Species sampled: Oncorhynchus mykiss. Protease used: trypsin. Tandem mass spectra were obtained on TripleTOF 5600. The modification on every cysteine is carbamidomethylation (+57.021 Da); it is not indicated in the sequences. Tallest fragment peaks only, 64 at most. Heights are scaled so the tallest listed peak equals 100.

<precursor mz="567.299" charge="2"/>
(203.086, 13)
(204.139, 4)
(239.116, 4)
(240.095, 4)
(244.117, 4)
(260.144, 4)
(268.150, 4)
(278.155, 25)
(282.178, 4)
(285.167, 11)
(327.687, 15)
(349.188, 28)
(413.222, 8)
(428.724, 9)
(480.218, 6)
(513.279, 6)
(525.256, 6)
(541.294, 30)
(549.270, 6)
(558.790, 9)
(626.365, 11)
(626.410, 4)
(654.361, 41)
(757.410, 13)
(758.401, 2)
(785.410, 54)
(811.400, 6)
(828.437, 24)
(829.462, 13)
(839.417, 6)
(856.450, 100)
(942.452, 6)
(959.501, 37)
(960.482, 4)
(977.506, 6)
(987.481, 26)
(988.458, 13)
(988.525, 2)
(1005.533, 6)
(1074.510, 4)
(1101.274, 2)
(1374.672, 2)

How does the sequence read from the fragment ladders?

Precursor record: m/z 567.299 | charge 2+ | neutral mass 1132.583 Da.

y ladder from the C-terminus, baseline water + proton = 19.018:
y2 278.155: +259.137 = possibly K + M
y3 349.188: +71.033 = A
y? 977.506: +628.318 = an unresolved gap
Gap between the last y ion and the whole peptide (MH+): 156.08 = R

From the N-terminus, the b series, with one proton (1.007) as its origin:
b2 285.167: +284.160 = possibly Q + R
b3 413.222: +128.055 = Q
b4 541.294: +128.072 = Q
b5 654.361: +113.067 = L/I
b6 785.410: +131.049 = M
b7 856.450: +71.040 = A
b8 987.481: +131.031 = M
Interval from the last b ion to the full peptide (MH+ less H2O): 128.10 = K

Given the precursor mass, the b ion at 285.167 and the y ion at 977.506 break bonds that are 128.07 apart: Q

matched_peptide = RQQQLMAMK; calculated_mass = 1132.585 Da. Note that the steps do not separate L from I.

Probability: 99%
Explained peaks: int MA (203.086); y2-H2O (260.144); y2 (278.155); b2 (285.167); b5²⁺ (327.687); y3 (349.188); b3 (413.222); b7²⁺ (428.724); b4 (541.294); p-NH3²⁺ (558.790); b5 (654.361); a6 (757.410); b6 (785.410); b7-NH3 (839.417); b7 (856.450); y8-NH3 (960.482); y8 (977.506); b8 (987.481)